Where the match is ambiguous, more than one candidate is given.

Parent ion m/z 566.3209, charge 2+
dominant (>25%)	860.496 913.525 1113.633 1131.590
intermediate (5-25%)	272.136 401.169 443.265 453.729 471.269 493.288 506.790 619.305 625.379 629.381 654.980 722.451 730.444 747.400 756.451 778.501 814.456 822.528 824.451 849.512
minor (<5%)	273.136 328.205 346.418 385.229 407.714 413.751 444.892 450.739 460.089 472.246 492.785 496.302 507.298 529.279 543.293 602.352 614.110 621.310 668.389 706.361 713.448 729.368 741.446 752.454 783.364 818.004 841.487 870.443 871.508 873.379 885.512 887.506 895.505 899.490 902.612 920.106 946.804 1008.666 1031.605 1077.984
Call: TGIIKPGM(+15.99)VVT 95% / TGIIKP(+15.99)GMVVT 5%
PTMs: oxidation on M8; Molecular formula: C50H90N12O15S; Theoretical neutral mass: 1130.6369 Da; Cleavages seen: 6 of 10; Taxon: Caenorhabditis elegans; Order taken from the database: T1-I3, P6-M8
Interpreted peaks (top candidate): 506.790 (b10^2); 507.298 (y10-NH3^2); 619.305 (y6); 747.400 (y7); 814.456 (b8); 849.512 (b9-CH4SO); 860.496 (y8); 895.505 (b9-H2O); 913.525 (b9)

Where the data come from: The specimen is from Caenorhabditis elegans. The study tests whether the C. elegans METTL13 ortholog METL-13 methylates elongation factor EEF-1A at the N-terminal G2 and at K55, as the human enzyme does. EEF-1A was enriched from wild-type and metl-13(tm6870) mutant worm extracts, and its methylation was measured by LC-MS/MS. Mixed-stage worm extracts; EEF-1A enriched on strong cation exchange spin columns, gel band (~50 kDa) excised, in-gel chymotrypsin or Glu-C digestion, C18 desalting; nanoLC-MS/MS on Q Exactive or timsTOF Pro. Protease for the digest: Glu-C.